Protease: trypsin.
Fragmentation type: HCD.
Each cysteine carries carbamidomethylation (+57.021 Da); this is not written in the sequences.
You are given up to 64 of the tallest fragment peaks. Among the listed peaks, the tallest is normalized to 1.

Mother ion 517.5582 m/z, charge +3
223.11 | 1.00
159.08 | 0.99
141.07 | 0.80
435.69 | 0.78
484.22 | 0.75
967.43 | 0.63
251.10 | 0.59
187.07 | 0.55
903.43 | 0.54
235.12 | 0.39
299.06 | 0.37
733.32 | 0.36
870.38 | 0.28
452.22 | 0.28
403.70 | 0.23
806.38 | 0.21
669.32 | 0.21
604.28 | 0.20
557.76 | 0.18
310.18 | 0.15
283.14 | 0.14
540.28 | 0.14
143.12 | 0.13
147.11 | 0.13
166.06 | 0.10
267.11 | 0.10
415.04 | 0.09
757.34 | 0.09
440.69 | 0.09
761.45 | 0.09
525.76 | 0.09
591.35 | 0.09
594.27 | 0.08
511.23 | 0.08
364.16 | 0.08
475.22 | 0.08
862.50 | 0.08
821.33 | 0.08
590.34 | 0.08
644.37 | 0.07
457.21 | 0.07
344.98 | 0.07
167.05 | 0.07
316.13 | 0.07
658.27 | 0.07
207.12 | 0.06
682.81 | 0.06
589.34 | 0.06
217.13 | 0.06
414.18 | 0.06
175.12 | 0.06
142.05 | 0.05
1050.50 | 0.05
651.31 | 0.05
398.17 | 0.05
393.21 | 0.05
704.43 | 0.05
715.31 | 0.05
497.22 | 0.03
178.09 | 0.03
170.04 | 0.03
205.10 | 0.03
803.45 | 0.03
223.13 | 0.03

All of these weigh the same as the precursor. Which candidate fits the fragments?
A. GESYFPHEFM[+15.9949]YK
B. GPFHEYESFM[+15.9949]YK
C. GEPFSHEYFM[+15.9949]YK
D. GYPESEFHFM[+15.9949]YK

Option: A; peptide: GESYFPHEFM[+15.9949]YK.

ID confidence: 99%
Annotation: 147.11 = y1; 159.08 = a2; 187.07 = b2; 207.12 = int PH-CO; 223.11 = int SY-CO; 235.12 = int PH; 251.10 = int SY; 267.11 = int HE; 310.18 = y2; 364.16 = int PHE; 393.21 = y3-CH4SO; 398.17 = int SYF; 403.70 = y6-CH4SO++; 414.18 = int HEF; 435.69 = y6++; 452.22 = y7-CH4SO++; 457.21 = y3; 475.22 = y7-H2O++; 484.22 = y7++; 511.23 = int FPHE; 525.76 = y8-CH4SO++; 540.28 = y4-CH4SO; 557.76 = y8++; 604.28 = y4; 669.32 = y5-CH4SO; 682.81 = y10++; 715.31 = y5-H2O; 733.32 = y5; 806.38 = y6-CH4SO; 821.33 = int PHEFM[+15.9949]Y; 870.38 = y6; 903.43 = y7-CH4SO; 967.43 = y7; 1050.50 = y8-CH4SO